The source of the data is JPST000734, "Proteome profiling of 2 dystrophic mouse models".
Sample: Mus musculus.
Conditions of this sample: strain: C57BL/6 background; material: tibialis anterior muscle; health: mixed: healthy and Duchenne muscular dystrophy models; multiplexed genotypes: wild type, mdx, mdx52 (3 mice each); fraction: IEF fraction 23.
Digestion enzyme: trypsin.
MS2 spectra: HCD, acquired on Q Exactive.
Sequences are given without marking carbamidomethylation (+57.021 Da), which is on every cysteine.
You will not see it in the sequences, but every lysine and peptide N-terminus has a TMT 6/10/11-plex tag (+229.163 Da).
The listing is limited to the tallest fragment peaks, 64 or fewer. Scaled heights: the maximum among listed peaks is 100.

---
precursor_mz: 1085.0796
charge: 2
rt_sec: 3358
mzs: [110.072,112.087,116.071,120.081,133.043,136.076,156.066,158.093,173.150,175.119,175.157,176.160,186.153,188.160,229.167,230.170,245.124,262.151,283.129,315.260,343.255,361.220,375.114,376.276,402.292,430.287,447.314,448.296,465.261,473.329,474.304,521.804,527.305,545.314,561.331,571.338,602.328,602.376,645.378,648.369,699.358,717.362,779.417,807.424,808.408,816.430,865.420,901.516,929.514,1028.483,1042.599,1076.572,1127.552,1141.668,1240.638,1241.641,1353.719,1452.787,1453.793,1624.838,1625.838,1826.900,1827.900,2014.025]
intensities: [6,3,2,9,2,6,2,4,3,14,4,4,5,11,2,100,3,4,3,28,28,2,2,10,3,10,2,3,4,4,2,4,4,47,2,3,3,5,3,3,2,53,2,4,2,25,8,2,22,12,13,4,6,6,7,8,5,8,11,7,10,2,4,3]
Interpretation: ISDGDVILVYGCSSLVSR, high, 99%
Modifications: only the fixed ones
Elemental formula: C91[13C]4H158N23[15N]O31S
Precursor mass error: +4.4 ppm
Explained intensity: 82%
Bond coverage: 15 of 17
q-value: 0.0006
Measured neutral mass: 2168.145 Da
Order not fixed by the main ion series: G4-D5, G11-C12
Peak identities: [(112.087, "R-NH3 immonium"), (133.043, "C(cam) immonium"), (136.076, "Y immonium"), (158.093, "y1-NH3"), (175.119, "y1"), (230.170, "whole tag"), (245.124, "y2-NH3"), (262.151, "y2"), (315.260, "a1"), (343.255, "b1"), (361.220, "y3"), (375.114, "SDGD internal"), (402.292, "a2"), (430.287, "b2"), (474.304, "y4"), (527.305, "b3-H2O"), (545.314, "b3"), (561.331, "y5"), (648.369, "y6"), (699.358, "b5-H2O"), (717.362, "b5"), (816.430, "b6"), (865.420, "y8"), (901.516, "a7"), (929.514, "b7"), (1028.483, "y9"), (1042.599, "b8"), (1076.572, "p-NH3++"), (1127.552, "y10"), (1141.668, "b9"), (1240.638, "y11"), (1241.641, "y11 iso1"), (1353.719, "y12"), (1452.787, "y13"), (1453.793, "y13 iso1"), (1624.838, "y15"), (1625.838, "y15 iso1"), (1826.900, "y17"), (1827.900, "y17 iso1")]